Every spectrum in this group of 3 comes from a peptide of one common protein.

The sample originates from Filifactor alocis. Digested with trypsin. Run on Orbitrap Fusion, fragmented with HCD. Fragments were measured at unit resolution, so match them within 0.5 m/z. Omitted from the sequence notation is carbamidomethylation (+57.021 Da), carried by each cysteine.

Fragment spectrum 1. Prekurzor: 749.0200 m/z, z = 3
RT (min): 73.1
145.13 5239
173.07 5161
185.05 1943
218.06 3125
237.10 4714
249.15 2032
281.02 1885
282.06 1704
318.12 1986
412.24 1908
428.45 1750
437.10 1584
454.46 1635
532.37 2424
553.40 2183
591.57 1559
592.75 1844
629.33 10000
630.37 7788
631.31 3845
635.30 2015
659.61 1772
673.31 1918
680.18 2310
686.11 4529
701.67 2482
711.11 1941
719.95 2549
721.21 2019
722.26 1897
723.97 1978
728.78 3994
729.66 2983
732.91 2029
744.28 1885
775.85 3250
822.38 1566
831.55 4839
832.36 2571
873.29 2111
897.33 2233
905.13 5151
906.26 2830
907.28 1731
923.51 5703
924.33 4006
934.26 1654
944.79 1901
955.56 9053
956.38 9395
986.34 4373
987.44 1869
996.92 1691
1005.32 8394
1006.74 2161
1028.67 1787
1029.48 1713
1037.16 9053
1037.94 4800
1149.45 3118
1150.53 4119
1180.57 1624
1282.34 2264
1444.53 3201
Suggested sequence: ATYTM[Oxidation]IFDHYEEVPNSIAK [almost certain, 99%]
Peak annotations:
a2+	145.13
b2+	173.07
y2+	218.06
b3-H2O+	318.12
b4+	437.10
y5+	532.37
y6+	629.33
y12++	701.67
y14-H2O++	822.38
y14++	831.55
y15++	905.13
y16++	955.56
y9+	986.34
y9+ iso1	987.44
y17++	1037.16
y10+	1149.45

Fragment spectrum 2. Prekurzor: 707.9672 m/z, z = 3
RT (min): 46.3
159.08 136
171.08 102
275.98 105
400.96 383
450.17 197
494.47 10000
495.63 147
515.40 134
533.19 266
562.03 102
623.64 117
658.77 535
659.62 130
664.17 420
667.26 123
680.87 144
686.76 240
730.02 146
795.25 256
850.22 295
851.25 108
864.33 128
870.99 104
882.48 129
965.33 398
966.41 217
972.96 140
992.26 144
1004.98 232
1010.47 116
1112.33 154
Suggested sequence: LGETHEGASQM[Oxidation]DWMEQEK [highly likely, 95%]
Peak annotations:
b4+	400.96
y4+	533.19
y6+	850.22
y6+ iso1	851.25
y7+	965.33
y7+ iso1	966.41
y17++	1004.98

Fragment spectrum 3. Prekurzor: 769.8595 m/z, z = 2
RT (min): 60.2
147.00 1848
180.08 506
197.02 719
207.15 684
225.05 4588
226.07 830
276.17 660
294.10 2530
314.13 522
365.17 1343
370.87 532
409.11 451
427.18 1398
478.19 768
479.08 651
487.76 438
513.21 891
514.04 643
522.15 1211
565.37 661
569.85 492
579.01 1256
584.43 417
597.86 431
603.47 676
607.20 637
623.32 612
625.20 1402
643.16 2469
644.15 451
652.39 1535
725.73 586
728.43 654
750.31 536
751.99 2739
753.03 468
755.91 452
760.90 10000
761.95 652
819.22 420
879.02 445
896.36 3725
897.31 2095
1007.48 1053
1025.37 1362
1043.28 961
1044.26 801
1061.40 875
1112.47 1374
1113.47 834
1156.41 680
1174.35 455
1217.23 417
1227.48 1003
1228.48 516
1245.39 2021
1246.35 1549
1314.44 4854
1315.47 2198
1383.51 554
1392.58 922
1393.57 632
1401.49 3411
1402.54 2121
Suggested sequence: HSSDSEPFSSLAFK [almost certain, 99%]
Peak annotations:
y1+	147.00
a2+	197.02
b2+	225.05
y2-H2O+	276.17
y2+	294.10
y3+	365.17
b4-H2O+	409.11
b4+	427.18
y4+	478.19
y9++	513.21
b5+	514.04
y5+	565.37
b6-H2O+	625.20
b6+	643.16
b6+ iso1	644.15
y6+	652.39
prec-H2O++	760.90
y8+	896.36
y8+ iso1	897.31
y9-H2O+	1007.48
y9+	1025.37
b10-H2O+	1043.28
b10-H2O+ iso1	1044.26
b10+	1061.40
y10+	1112.47
y10+ iso1	1113.47
b11-H2O+	1156.41
b11+	1174.35
y11+	1227.48
y11+ iso1	1228.48
b12+	1245.39
b12+ iso1	1246.35
y12+	1314.44
y12+ iso1	1315.47
y13-H2O+	1383.51
b13+	1392.58
b13+ iso1	1393.57
y13+	1401.49
y13+ iso1	1402.54

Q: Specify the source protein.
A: Elongation factor G (fusA, D6GR12).

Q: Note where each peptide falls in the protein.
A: LGETHEGASQMDWMEQEK (40-57), HSSDSEPFSSLAFK (300-313), ATYTMIFDHYEEVPNSIAK (665-683).

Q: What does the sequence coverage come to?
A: 51 of 690 amino acid residues (7%).